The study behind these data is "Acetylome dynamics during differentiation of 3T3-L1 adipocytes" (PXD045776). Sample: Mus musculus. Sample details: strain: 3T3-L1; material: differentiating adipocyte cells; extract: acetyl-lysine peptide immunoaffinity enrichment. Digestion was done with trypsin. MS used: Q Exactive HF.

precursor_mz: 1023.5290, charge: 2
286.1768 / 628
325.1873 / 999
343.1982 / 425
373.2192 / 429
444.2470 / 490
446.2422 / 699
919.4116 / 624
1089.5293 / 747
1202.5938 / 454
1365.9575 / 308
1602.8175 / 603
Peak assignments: 446.2422 is y4; 919.4116 is y9; 1089.5293 is y11; 1202.5938 is y12; 1602.8175 is y16; 343.1982 is b3; 444.2470 is b4; 325.1873 is b3-H2O; 286.1768 is internal-K(prop)T
Call: ASK(prop)TPVGFIGLGNMGNPMAK
Probability correct: 0.40